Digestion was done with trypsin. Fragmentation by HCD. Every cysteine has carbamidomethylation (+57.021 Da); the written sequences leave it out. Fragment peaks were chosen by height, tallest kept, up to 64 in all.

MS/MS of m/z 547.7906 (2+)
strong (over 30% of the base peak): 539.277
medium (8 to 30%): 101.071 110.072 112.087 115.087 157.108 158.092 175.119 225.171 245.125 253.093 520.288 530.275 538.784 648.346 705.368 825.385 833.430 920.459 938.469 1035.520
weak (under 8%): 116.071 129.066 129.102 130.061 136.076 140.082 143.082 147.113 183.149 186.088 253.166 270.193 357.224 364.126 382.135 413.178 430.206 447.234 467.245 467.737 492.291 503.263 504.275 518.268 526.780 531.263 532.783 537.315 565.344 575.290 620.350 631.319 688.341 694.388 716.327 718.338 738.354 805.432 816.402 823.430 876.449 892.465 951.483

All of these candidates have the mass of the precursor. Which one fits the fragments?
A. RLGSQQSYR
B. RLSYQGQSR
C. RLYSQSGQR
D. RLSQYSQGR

It is B, RLSYQGQSR. How many b and y ions does each candidate match? 5 for A, 13 for B, 9 for C and 9 for D.

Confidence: confident, 99%
Assigned peaks:
immonium Q 101.071
immonium R-NH3 112.087
immonium Y 136.076
y1-H2O+ 157.108
y1-NH3+ 158.092
y1+ 175.119
QG internal 186.088
y2-NH3+ 245.125
b2-NH3+ 253.166
b2+ 270.193
b3+ 357.224
y4-NH3+ 430.206
y4+ 447.234
a4+ 492.291
b4-NH3+ 503.263
b4+ 520.288
prec-H2O++ 538.784
prec-NH3++ 539.277
y5+ 575.290
a5+ 620.350
b5-NH3+ 631.319
b5+ 648.346
b6-NH3+ 688.341
b6+ 705.368
y6+ 738.354
a7+ 805.432
b7-NH3+ 816.402
y7+ 825.385
b7+ 833.430
a8+ 892.465
b8+ 920.459
y8+ 938.469